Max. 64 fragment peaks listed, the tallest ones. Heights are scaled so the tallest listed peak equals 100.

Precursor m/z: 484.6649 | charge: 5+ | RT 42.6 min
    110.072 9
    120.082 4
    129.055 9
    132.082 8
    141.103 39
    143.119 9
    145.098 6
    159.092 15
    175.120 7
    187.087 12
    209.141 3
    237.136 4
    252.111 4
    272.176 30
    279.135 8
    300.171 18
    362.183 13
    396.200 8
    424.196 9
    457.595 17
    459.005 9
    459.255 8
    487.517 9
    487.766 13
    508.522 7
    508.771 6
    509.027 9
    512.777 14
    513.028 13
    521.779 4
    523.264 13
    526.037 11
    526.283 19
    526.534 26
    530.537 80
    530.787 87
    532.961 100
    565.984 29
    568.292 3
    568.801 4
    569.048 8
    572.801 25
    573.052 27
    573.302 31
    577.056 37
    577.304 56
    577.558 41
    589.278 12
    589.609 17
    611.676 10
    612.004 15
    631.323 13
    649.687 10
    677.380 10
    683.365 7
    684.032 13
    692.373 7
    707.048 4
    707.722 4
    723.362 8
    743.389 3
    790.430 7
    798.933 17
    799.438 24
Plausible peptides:
1) LWATNHVPEMVRPTLERTLR [90%]
Formula: C107H175N33O29S; Calculated monoisotopic mass: 2418.2954 Da; Precursor error: -3.0 ppm; Explained intensity: 15%; From protein: Aldo-keto reductase family 1 member D1 (AKR1D1, P51857); Protein positions: 88-107; Taxon: Homo sapiens; Neutral mass: 2418.288 Da
What each peak is: 110.072 (imm H), 159.092 (imm W), 175.120 (y1), 272.176 (a2), 300.171 (b2), 362.183 (b6(2+)), 568.292 (b5-H2O), 612.004 (y15(3+)), 677.380 (y11-H2O(2+)), 723.362 (b6), 790.430 (y13-H2O(2+)), 799.438 (y13(2+))

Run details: The analysed material came from Homo sapiens. Proteolysis was carried out with trypsin. Fragmentation technique: HCD.